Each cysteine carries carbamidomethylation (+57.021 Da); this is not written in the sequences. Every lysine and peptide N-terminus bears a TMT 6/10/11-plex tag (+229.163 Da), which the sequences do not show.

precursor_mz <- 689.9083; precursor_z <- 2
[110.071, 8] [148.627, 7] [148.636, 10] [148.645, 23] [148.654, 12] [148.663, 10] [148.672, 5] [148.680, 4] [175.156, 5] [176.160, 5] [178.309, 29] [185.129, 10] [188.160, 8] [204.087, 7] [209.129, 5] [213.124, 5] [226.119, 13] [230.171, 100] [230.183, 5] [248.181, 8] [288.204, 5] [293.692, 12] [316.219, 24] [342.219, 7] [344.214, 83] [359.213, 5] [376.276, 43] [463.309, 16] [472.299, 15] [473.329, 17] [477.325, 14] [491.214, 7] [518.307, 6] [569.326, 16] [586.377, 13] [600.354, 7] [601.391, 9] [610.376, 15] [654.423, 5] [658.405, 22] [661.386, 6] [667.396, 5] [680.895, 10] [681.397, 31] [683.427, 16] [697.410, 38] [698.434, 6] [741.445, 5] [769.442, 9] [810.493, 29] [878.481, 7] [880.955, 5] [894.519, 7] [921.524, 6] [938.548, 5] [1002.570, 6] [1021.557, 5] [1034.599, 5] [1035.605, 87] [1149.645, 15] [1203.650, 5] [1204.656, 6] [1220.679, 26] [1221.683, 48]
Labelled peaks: int(PQ) (226.12) | intact tag (230.17) | a1 (316.22) | b1 (344.21) | y1 (376.28) | y2 (463.31) | y7++ (518.31) | b3 (569.33) | y3 (610.38) | prec-NH3++ (681.40) | y4 (697.41) | a5 (741.45) | b5 (769.44) | y5 (810.49) | y6-NH3 (921.52) | y6 (938.55) | y7 (1035.61)
Leading candidate: NPQLSFSK (high)
Chemical formula: C57[13C]8H105N13[15N]2O17
Theoretical neutral mass: 1377.8022 Da
Precursor mass error: -0.1 ppm
Bonds covered: 7 of 7
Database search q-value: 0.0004
Precursor neutral mass: 1377.802 Da
Residues the ladder does not order: none

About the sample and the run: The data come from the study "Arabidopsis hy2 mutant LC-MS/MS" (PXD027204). This sample is of Arabidopsis thaliana origin. The study asks how the phytochromobilin synthase gene HY2 takes part in the salt stress response of Arabidopsis. Seedlings of wild type (Col-4) and the hy2 mutant were treated with 200 mM NaCl or water (mock) for 5 h. Proteins were compared by TMT6-labelled quantitative proteomics with peptide pre-fractionation. The sample: strain: Col-4; material: seedlings; genotype: wild type; medium: half-strength Murashige and Skoog, 1% sucrose, agar; fraction: 5. Peptides were produced with trypsin as the protease. Instrument and fragmentation method: Orbitrap Fusion Lumos, HCD.